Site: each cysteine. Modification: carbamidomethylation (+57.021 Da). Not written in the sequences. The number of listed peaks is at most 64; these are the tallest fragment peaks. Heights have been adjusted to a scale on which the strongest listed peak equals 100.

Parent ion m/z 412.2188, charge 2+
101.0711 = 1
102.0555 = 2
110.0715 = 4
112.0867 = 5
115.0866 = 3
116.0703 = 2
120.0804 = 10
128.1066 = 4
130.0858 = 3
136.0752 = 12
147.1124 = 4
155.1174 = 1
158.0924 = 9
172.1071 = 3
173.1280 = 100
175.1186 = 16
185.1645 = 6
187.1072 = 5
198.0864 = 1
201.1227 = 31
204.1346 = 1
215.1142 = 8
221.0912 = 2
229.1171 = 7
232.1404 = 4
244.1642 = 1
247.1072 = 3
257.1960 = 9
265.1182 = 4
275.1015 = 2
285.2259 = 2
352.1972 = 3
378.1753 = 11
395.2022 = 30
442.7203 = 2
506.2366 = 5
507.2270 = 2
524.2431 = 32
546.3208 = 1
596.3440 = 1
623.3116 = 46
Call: SLVEYGR
Certainty: 0.99
Competing matches: none
Mods: none
Theoretical neutral mass: 822.4236 Da
Intensity explained: 81%
Bond coverage: 5 of 6
Source protein: Fructose-1,6-bisphosphatase class 3 (HMPREF9195_00893, A0AA87NTV5)
Protein positions: 175-181
Observed mass: 822.423 Da
Order taken from the database: S1-L2
Interpreted peaks: 102.0555 is imm E, 112.0867 is imm R-NH3, 136.0752 is imm Y, 158.0924 is y1-NH3, 173.1280 is a2, 175.1186 is y1, 201.1227 is b2, 215.1142 is y2-NH3, 221.0912 is internal YG, 229.1171 is internal VE, 232.1404 is y2, 378.1753 is y3-NH3, 395.2022 is y3, 506.2366 is y4-H2O, 524.2431 is y4, 623.3116 is y5

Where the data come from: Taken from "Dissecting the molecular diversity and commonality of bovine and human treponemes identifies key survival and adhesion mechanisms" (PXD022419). Recorded for this sample: material: cell pellet. Peptides were generated by digestion with trypsin. The mass spectrometer used for acquisition was Q Exactive.